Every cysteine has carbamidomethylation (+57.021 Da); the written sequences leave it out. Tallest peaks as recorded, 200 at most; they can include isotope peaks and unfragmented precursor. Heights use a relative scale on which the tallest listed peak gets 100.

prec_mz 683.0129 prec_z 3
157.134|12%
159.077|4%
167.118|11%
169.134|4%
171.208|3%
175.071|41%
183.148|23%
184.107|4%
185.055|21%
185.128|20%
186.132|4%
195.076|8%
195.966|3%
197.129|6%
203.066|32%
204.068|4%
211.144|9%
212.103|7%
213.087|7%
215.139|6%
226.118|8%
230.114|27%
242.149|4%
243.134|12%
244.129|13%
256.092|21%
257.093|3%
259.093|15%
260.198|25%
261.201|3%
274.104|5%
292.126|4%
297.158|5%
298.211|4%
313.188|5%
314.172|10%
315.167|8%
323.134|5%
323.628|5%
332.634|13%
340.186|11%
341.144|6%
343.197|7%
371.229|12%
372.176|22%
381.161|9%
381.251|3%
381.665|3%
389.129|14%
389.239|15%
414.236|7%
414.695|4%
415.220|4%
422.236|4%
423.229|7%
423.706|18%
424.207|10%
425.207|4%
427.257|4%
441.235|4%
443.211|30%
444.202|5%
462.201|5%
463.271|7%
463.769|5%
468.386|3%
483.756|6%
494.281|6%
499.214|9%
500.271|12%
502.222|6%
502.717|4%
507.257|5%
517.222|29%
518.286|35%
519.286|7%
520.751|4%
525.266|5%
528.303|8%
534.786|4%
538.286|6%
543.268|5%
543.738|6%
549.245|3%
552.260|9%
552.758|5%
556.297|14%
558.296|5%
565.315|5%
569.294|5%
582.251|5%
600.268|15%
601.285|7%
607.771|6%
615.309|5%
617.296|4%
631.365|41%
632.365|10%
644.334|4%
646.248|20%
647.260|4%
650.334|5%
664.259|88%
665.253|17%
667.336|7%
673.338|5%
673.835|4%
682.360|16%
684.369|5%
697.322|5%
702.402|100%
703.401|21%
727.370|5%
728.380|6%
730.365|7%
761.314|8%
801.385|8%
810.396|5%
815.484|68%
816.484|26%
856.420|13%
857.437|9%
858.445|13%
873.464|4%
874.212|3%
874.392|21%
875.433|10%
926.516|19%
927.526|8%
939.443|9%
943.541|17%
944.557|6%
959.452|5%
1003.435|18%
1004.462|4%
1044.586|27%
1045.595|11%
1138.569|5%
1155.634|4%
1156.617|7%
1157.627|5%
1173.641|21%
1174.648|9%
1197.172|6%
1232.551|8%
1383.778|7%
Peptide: DSADKM[+15.9949]PLETQLAIEEIK
Estimated confidence: 65%
Competing matches: DSADKM[+15.9949]PLETQLALEEIK (prob. 35%)
Mass alone cannot separate the I and L versions.
Assigned peaks for the first candidate:
- int. LA-CO, 157.134
- int. SA, 159.077
- a2, 175.071
- int. PL-CO, 183.148
- b2-H2O, 185.055
- int. LA, 185.128
- int. LA iso1, 186.132
- b2, 203.066
- b2 iso1, 204.068
- int. PL, 211.144
- int. TQ-H2O, 212.103
- int. LE-CO, 215.139
- int. TQ, 230.114
- int. QL, 242.149
- int. LE, 243.134
- int. DK, 244.129
- b3-H2O, 256.092
- b3-H2O iso1, 257.093
- int. EE, 259.093
- y2, 260.198
- y2 iso1, 261.201
- b3, 274.104
- int. LAI, 298.211
- int. QLA, 313.188
- int. AIE, 314.172
- int. ADK, 315.167
- b6-H2O^2, 323.628
- b6^2, 332.634
- int. PLE, 340.186
- y6-NH3^2, 343.197
- y3-H2O, 371.229
- int. IEE, 372.176
- b7^2, 381.161
- b7^2 iso1, 381.665
- b4, 389.129
- y3, 389.239
- int. TQLA, 414.236
- int. LAIE, 427.257
- int. PLET, 441.235
- int. AIEE, 443.211
- int. ADKM[+15.9949], 462.201
- y8-H2O^2, 463.271
- y8-H2O^2 iso1, 463.769
- b5-H2O, 499.214
- y4-H2O, 500.271
- b9^2, 502.222
- b5, 517.222
- y4, 518.286
- y4 iso1, 519.286
- b10-H2O^2, 543.738
- int. PLETQ, 569.294
- b11-H2O^2, 607.771
- y5, 631.365
- y5 iso1, 632.365
- b6-H2O, 646.248
- b6, 664.259
- y6, 702.402
- y6 iso1, 703.401
- b7, 761.314
- b8-CH4SO, 810.396
- y7, 815.484
- y7 iso1, 816.484
- b8, 874.392
- y8-NH3, 926.516
- y8-NH3 iso1, 927.526
- b9-CH4SO, 939.443
- y8, 943.541
- b9, 1003.435
- y9, 1044.586
- y9 iso1, 1045.595
- y10-H2O, 1155.634
- y10-NH3, 1156.617
- y10-NH3 iso1, 1157.627
- y10, 1173.641
- y10 iso1, 1174.648
- b11, 1232.551
- y12, 1383.778

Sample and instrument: Experimental condition: organism: Plasmodium falciparum. Digestion of the proteins employed trypsin. The experiment used HCD for fragmentation.